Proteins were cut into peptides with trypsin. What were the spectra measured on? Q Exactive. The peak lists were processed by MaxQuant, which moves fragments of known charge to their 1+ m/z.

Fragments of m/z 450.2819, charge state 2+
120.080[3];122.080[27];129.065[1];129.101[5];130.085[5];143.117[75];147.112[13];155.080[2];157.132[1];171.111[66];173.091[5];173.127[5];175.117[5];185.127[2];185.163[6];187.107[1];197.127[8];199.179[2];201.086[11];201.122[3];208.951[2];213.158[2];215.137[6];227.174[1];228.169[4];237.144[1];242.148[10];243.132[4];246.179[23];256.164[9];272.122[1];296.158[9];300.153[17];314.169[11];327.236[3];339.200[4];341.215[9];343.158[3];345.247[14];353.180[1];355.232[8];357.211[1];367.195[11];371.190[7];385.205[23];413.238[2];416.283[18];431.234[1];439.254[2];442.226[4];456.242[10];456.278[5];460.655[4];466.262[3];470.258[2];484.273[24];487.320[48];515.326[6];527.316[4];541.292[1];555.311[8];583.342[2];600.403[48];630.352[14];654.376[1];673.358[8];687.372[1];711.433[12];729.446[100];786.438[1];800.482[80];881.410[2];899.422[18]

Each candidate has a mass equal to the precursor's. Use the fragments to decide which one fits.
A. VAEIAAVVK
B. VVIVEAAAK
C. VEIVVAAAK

It is A, VAEIAAVVK.

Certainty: 0.99
Fragment annotation: 129.101 = y1-H2O | 130.085 = y1-NH3 | 143.117 = a2 | 147.112 = y1 | 157.132 = IA-CO internal | 171.111 = b2 | 173.091 = AE-CO internal | 185.127 = IA internal | 201.086 = AE internal | 215.137 = EI-CO internal | 228.169 = y2-H2O | 242.148 = AAV internal | 243.132 = EI internal | 246.179 = y2 | 256.164 = IAA internal | 296.158 = AEI-H2O internal | 300.153 = b3 | 314.169 = AEI internal | 327.236 = y3-H2O | 341.215 = AAVV internal | 345.247 = y3 | 355.232 = IAAV internal | 385.205 = AEIA internal | 413.238 = b4 | 416.283 = y4 | 456.278 = a5 | 466.262 = b5-H2O | 484.273 = b5 | 487.320 = y5 | 527.316 = a6 | 555.311 = b6 | 600.403 = y6 | 654.376 = b7 | 711.433 = y7-H2O | 729.446 = y7 | 800.482 = y8